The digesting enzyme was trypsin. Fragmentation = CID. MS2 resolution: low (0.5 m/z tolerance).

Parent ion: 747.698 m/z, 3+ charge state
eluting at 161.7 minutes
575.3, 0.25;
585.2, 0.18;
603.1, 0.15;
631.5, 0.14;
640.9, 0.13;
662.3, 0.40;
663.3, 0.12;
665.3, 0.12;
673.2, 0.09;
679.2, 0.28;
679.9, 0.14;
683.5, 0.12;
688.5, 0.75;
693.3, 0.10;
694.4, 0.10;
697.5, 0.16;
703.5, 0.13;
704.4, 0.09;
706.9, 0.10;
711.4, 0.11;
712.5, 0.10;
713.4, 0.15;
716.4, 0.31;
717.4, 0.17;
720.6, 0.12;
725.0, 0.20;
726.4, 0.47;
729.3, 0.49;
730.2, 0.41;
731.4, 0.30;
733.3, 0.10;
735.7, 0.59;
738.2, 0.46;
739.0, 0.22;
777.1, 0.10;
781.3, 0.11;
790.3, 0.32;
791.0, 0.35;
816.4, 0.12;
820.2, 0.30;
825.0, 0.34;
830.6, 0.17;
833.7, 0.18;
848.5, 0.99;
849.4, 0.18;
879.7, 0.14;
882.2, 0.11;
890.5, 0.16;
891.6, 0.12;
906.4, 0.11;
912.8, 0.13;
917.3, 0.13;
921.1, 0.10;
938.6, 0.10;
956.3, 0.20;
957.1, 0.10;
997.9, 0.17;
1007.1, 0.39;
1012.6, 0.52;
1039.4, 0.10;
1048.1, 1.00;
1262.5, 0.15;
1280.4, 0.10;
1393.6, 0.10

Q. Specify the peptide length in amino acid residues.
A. Residue count: 20.

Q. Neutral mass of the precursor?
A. Subtract 1.00728 from the m/z and multiply the result by 3: 2240.072 Da.

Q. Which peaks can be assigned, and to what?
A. y5 at 575.3, y6 +S at 662.3, y8 +VS at 848.5, y15++ at 820.2, y18++ +TSW at 1007.1, b6 at 716.4, b11++ at 640.9, b12 +L at 1393.6, b14++ +VS at 790.3, b18++ at 1012.6, b19++ +A at 1048.1, b5-H2O at 585.2, b11-H2O at 1262.5, b12-H2O++ at 688.5, b15-H2O++ at 825.0, b12++ or y13-H2O++ at 697.5, y6 iso1 at 663.3, b6 iso1 at 717.4, y8 iso1 at 849.4

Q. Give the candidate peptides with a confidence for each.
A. DLTSWINSMMTLVSSDELAK (99%)

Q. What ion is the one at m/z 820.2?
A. The ion y15++ accounts for m/z 820.2: the last 15 residues (INSMMTLVSSDELAK), charge 2+.

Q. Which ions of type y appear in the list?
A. y5, y6, y8, y15 and y18.